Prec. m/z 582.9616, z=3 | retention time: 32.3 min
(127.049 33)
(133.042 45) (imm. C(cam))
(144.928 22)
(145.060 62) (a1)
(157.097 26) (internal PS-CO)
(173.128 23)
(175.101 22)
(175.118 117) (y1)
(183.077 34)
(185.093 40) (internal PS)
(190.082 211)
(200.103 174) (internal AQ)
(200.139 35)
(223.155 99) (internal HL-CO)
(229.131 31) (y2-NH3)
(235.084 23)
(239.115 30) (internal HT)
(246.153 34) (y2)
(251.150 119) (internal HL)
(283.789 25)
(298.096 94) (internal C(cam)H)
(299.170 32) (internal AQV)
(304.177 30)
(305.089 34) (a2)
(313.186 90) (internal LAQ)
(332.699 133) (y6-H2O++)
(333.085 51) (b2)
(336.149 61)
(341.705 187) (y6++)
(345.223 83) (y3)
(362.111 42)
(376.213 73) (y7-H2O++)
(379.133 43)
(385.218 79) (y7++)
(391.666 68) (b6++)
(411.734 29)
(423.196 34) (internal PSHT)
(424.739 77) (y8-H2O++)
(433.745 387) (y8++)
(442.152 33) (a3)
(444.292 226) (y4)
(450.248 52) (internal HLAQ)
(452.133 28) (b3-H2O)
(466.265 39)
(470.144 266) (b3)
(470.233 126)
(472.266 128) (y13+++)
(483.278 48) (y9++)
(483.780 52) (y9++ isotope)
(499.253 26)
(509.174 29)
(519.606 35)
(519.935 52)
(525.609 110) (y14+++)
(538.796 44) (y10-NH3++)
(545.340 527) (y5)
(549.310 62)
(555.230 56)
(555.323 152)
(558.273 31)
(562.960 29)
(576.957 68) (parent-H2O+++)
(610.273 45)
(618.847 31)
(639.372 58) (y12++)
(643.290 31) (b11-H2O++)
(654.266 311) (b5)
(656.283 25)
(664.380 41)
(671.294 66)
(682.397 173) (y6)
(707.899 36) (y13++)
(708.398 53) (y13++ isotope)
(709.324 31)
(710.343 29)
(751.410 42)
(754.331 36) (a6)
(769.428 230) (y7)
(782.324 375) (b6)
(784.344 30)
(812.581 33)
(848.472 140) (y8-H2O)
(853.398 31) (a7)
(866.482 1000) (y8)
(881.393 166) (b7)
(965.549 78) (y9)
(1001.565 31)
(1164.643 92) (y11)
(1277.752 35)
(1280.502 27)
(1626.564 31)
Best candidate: (cam)-DC(cam)HLAQVPSHTVVAR (prob. 0.85)
Mods: carbamidomethylation on the N-terminus and carbamidomethylation on C2
Chemical formula: C73H119N25O23S
Monoisotopic mass: 1745.8631 Da
Precursor error: -0.1 ppm
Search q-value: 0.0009
From protein: Serotransferrin (TF, P02787)
Position in protein: 259-273
Measured neutral mass: 1745.863 Da
Residues whose order the peaks leave open: none

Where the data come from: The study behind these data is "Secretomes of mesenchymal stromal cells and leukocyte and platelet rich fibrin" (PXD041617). organism=Homo sapiens. Protein digestion was performed with trypsin. The fragmentation method was HCD, and the measurements were made on LTQ Orbitrap Elite.